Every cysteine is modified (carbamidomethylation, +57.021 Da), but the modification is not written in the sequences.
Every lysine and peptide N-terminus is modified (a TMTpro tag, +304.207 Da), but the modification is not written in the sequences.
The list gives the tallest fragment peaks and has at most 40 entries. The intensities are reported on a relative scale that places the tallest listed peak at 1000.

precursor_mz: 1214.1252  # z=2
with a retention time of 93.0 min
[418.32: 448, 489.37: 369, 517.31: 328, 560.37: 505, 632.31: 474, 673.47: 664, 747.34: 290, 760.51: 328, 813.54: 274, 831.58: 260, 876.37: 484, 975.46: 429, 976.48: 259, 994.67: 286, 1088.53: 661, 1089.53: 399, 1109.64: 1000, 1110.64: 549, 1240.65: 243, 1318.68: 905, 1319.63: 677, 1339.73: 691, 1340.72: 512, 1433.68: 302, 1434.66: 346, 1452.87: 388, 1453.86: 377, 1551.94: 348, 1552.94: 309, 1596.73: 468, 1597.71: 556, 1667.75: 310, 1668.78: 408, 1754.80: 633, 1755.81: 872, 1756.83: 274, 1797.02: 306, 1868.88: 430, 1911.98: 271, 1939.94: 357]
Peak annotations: 418.32 b1, 489.37 b2, 517.31 y4, 560.37 b3, 632.31 y5, 673.47 b4, 747.34 y6, 760.51 b5, 813.54 b6-H2O, 831.58 b6, 876.37 y7, 975.46 y8, 976.48 y8 isotope, 994.67 b7, 1088.53 y9, 1089.53 y9 isotope, 1109.64 b8, 1110.64 b8 isotope, 1240.65 b9, 1318.68 y11, 1319.63 y11 isotope, 1339.73 b10, 1340.72 b10 isotope, 1433.68 y12, 1452.87 b11, 1453.86 b11 isotope, 1551.94 b12, 1552.94 b12 isotope, 1596.73 y13, 1597.71 y13 isotope, 1667.75 y14, 1754.80 y15
Assignment: IAALSAYDMVLVEDDEVNR - 99%
Chemical formula: C99[13C]7H172N24[15N]2O36S | Precursor error: +1.4 ppm | Share of listed intensity explained: 82% | Backbone bonds with an ion: 15 of 18 | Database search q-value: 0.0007 | Species: Homo sapiens | Termini: one end was not made by the enzyme

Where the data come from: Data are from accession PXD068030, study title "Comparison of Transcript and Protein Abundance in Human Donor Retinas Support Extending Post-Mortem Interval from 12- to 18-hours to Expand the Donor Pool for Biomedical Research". This one is from Homo sapiens. Experimental condition: material: retina (macular punch inferior to fovea); mixed in multiplex: post-mortem interval 12 h and 18 h, 7 donors; fraction: high pH fraction 23% acetonitrile. The proteins had been digested by trypsin. The spectra come from Orbitrap Eclipse, and fragmentation was by CID. MS2 resolution: low (0.5 m/z tolerance).